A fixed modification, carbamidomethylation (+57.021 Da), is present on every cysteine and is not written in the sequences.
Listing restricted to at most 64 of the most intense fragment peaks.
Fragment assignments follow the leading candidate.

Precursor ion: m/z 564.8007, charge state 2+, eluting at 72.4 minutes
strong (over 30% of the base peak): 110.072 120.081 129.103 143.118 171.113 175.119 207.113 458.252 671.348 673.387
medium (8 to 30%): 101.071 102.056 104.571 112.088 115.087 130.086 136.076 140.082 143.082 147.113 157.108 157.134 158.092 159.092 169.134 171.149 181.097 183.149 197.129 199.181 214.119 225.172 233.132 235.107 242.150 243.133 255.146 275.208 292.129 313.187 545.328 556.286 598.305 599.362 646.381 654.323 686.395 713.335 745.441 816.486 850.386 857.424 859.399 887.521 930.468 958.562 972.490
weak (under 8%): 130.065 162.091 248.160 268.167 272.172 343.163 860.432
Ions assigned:
175.119  y1
272.172  y2
458.252  y3
859.399  y8
972.490  y9
671.348  b7
857.424  b8
157.108  y1-H2O
158.092  y1-NH3
255.146  y2-NH3
713.335  y6-H2O
654.323  b7-NH3
556.286  precursor-NH3(2+)
112.088  imm. R-NH3
159.092  imm. W
Best candidate: RLGASADWPR
Confidence: very strong, 99%
Runners-up: n/a
Calculated monoisotopic mass: 1127.5836 Da
Cleavages seen: 5 of 9
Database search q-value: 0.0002
Source protein: Valine--tRNA ligase (valS, Q7WHM6)
Species: Bordetella bronchiseptica
Residues whose order the peaks leave open: G3-D7
Looks chimeric with: AVAAAVEELKK, charge 2, m/z 564.84; its peaks: y1 147.113, b2 171.113, b3 242.150, y2 275.208, b4 313.187, y5 646.381, y6 745.441, y7 816.486, y8 887.521, y9 958.562

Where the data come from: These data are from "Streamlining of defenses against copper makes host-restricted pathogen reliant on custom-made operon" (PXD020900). The sample under study is from Bordetella bronchiseptica. Sample conditions: material: cells; medium: Stainer-Scholte medium. Proteolysis: trypsin. The mass spectrometer was Q Exactive.